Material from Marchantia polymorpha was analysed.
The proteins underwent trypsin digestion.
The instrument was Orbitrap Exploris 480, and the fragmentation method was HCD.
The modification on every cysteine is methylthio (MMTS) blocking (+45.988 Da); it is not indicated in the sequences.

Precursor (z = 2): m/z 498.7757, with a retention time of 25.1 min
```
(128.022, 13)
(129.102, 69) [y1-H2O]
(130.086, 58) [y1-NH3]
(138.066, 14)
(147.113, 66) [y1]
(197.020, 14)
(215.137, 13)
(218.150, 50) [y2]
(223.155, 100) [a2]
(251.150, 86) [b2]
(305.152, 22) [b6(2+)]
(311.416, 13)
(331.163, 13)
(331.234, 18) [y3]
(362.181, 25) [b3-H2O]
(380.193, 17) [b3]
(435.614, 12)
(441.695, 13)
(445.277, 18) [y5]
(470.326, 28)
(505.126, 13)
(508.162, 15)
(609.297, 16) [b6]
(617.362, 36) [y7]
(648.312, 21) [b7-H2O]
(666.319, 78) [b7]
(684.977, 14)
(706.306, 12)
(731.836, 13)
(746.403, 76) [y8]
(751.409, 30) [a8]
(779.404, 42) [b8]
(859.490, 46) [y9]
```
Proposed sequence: HLETAGGLAK, probability 0.99
PTMs: none | Chemical formula: C43H73N13O14 | Theoretical neutral mass: 995.5400 Da | Error: -3.2 ppm | Matched intensity: 81% | Bond coverage: 8 of 9 | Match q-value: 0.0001 | Protein: Gamma-soluble NSF attachment protein (AXG93_3310s1130, A0A176W0X5) | Location: 103-112 | Order taken from the database: T4-A5